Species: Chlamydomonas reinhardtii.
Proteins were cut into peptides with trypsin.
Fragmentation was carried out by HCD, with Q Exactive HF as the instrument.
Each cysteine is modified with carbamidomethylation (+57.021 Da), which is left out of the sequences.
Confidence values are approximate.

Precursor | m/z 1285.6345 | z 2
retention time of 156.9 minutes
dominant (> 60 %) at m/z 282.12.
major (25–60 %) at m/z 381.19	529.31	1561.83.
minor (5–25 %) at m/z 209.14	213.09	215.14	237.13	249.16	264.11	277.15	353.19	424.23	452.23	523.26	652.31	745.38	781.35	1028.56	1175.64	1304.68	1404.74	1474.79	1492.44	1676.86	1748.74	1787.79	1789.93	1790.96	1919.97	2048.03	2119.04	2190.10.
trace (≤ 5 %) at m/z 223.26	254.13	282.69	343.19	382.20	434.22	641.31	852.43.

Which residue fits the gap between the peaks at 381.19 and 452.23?
The residue matching the gap of 71.04 is alanine (A), residue mass 71.04.

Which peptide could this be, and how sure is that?
1. SGHVAAEELDSAVEFGLLSEGPSLR - fairly confident

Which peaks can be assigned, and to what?
209.14: int HV-CO
237.13: int HV
254.13: a3
264.11: b3-H2O
282.12: b3
353.19: a4
381.19: b4
434.22: b5-H2O
452.23: b5
523.26: b6
529.31: y5
641.31: y6-NH3
652.31: b7
745.38: y7
781.35: b8
1028.56: y10
1175.64: y11
1304.68: y12
1474.79: y14
1561.83: y15
1676.86: y16
1789.93: y17
2048.03: y19
2119.04: y20
2190.10: y21